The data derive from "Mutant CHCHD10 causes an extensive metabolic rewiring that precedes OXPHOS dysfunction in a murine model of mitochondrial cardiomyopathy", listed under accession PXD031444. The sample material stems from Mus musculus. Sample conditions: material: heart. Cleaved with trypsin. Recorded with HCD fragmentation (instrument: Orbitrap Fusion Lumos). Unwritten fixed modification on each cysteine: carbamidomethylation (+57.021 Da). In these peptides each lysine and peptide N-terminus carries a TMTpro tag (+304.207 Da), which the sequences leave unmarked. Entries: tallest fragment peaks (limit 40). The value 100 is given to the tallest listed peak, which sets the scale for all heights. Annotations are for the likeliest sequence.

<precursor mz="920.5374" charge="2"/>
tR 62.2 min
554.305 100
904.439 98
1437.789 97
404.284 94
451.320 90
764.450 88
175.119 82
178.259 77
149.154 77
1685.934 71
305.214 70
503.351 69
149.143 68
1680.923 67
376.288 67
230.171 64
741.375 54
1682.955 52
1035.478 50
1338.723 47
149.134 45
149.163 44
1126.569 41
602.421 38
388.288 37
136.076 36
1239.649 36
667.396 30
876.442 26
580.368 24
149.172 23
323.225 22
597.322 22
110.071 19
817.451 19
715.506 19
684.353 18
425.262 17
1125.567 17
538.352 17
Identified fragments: 175.119 = y1, 425.262 = y3, 554.305 = y4, 1125.567 = y9, 404.284 = b1, 503.351 = b2, 602.421 = b3, 715.506 = b4, 376.288 = a1, 110.071 = Imm-H, 305.214 = tag ion
Top candidate: VVVITQNIDELHR, probability 99%
Theoretical neutral mass: 1839.0539 Da; Bonds covered: 7 of 12; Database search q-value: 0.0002; From protein: NAD-dependent protein deacylase sirtuin-5, mitochondrial (Sirt5, Q8K2C6); Protein positions: 135-147; Organism: Mus musculus; Measured neutral mass: 1839.060 Da; Order taken from the database: T5-D9, L11-H12